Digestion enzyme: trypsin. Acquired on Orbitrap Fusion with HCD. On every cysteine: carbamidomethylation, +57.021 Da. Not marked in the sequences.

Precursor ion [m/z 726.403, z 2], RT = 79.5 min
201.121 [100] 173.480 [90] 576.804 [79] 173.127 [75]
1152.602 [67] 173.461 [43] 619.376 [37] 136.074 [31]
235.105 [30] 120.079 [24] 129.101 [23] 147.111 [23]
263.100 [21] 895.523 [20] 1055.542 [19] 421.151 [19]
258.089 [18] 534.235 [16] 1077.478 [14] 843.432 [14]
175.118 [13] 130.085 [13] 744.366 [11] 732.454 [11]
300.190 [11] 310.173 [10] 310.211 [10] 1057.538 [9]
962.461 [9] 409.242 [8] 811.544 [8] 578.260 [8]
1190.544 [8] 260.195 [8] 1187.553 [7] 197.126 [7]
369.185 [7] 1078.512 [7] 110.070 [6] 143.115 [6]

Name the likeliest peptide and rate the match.
- TVVPCYLPIVYK | 99%

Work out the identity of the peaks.
129.101 (y1-H2O) | 130.085 (y1-NH3) | 136.074 (imm. Y) | 147.111 (y1) | 173.127 (a2) | 197.126 (int. VP) | 201.121 (b2) | 258.089 (int. PC) | 300.190 (b3) | 310.173 (y2) | 310.211 (int. PIV) | 409.242 (y3) | 421.151 (int. PCY) | 534.235 (int. PCYL) | 576.804 (y9(2+)) | 619.376 (y5) | 732.454 (y6) | 744.366 (int. PCYLPI) | 895.523 (y7) | 1055.542 (y8) | 1152.602 (y9)

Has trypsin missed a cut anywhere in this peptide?
The peptide contains none.

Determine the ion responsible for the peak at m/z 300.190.
The annotation at m/z 300.190 is b3, which stands for the first 3 residues (TVV), charge 1+.